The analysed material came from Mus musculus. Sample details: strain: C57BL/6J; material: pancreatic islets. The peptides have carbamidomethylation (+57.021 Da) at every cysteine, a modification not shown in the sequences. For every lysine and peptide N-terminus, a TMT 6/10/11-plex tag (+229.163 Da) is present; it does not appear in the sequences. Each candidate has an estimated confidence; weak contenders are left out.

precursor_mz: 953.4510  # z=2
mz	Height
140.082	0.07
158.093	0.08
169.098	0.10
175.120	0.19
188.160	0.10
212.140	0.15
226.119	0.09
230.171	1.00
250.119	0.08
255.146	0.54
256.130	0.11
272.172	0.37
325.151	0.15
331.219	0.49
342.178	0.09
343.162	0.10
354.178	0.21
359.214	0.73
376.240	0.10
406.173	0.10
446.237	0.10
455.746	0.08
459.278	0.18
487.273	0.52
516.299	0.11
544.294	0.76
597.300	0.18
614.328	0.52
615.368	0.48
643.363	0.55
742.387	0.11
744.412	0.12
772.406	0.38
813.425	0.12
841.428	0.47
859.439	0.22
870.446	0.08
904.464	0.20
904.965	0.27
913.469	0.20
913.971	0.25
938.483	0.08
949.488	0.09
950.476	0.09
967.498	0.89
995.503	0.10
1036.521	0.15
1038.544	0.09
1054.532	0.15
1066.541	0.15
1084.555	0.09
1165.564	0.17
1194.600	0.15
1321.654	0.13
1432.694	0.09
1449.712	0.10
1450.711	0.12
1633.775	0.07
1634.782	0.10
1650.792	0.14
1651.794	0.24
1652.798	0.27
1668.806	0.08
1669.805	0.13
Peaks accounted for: 230.171 = whole tag, 967.498 = y10+, 544.294 = b3+, 359.214 = b1+, 643.363 = b4+, 255.146 = y2-NH3+, 614.328 = y6+, 487.273 = b2+, 331.219 = a1+, 615.368 = a4+, 841.428 = b6-H3PO4+, 772.406 = b5+, 272.172 = y2+, 904.965 = parent-H3PO4++ 13C, 354.178 = internal PGAQ, 904.464 = parent-H3PO4++, 175.120 = y1+, 597.300 = y6-NH3+, 459.278 = a2+, 1165.564 = y12-H3PO4+, 1036.521 = y11-H3PO4+, 1066.541 = b9-H3PO4+, 1194.600 = b10-H3PO4+, 1321.654 = y14-H3PO4+, 744.412 = a5+, 813.425 = y8+, 1450.711 = b13-H3PO4+ 13C, 742.387 = y7+, 256.130 = internal PAS, 516.299 = a3+, 446.237 = y4+, 995.503 = b8-H3PO4+, 169.098 = internal PA, 343.162 = internal PASS, 1449.712 = b13-H3PO4+, 950.476 = y10-NH3+, 226.119 = internal QP, 342.178 = y3-NH3+, 949.488 = y10-H2O+, 158.093 = y1-NH3+, 938.483 = b7-H3PO4+, 870.446 = y9+
Candidate: EQGVES[Phospho]PGAQPASSPR [high, 99%]
Modified residues: phosphorylation on S6
Chemical formula: C73[13C]4H126N22[15N]O31P
Mass error: +2.2 ppm
Protein's organism: Mus musculus
Observed mass: 1904.887 Da
Order taken from the database: P11-A12